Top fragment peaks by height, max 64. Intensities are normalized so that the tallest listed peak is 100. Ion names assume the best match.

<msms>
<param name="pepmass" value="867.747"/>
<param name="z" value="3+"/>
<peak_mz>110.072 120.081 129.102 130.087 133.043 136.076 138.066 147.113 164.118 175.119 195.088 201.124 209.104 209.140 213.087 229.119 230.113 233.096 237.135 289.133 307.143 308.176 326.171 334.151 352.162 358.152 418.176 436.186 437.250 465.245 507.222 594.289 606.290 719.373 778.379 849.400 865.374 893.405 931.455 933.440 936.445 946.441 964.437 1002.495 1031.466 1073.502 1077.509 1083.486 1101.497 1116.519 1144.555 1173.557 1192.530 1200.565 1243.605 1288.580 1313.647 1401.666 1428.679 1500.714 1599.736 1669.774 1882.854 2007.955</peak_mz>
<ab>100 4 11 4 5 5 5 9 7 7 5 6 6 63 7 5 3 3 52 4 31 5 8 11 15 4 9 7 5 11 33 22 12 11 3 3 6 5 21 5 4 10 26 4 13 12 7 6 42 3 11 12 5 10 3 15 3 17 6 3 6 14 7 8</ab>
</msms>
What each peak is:
* 147.113 = y1
* 307.143 = y2
* 436.186 = y3
* 507.222 = y4
* 606.290 = y5
* 719.373 = y6
* 931.455 = y8
* 1002.495 = y9
* 1173.557 = y11
* 1288.580 = y12
* 1401.666 = y13
* 2007.955 = y19
* 237.135 = b2
* 352.162 = b3
* 465.245 = b4
* 594.289 = b5
* 778.379 = b7
* 893.405 = b8
* 964.437 = b9
* 1101.497 = b10
* 1200.565 = b11
* 1313.647 = b12
* 1428.679 = b13
* 1599.736 = b15
* 1882.854 = b18
* 129.102 = y1-H2O
* 130.087 = y1-NH3
* 289.133 = y2-H2O
* 418.176 = y3-H2O
* 334.151 = b3-H2O
* 1083.486 = b10-H2O
* 209.140 = a2
* 437.250 = a4
* 936.445 = a9
* 1073.502 = a10
* 201.124 = int. DI-CO
* 209.104 = int. AH
* 213.087 = int. PD
* 229.119 = int. DI
* 326.171 = int. PDL
* 110.072 = imm. H
* 133.043 = imm. C(cam)
Match: HVDIEPSN[Deamidated]AHVLDGNAPDLVAEC[Carbamidomethyl]K
Probability correct: 98%
PTMs: deamidation on N8 and carbamidomethylation on C23
Calculated mass: 2600.2177 Da
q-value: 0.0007
Observed mass: 2600.219 Da
Order not shown by the fragments: H1-V2, P6-S7, G14-N15, P17-D18

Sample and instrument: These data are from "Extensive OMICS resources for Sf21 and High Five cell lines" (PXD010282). Species in the dataset: Spodoptera frugiperda and Trichoplusia ni. Sample details: strain: Sf21; material: cells; extract: tryptic peptides, high pH reversed-phase prefractionated; method: MaxQuant Andromeda peak list, HCD FTMS. Cleavage enzyme: trypsin. Where isotope peaks gave a fragment's charge, it was converted to its singly charged m/z.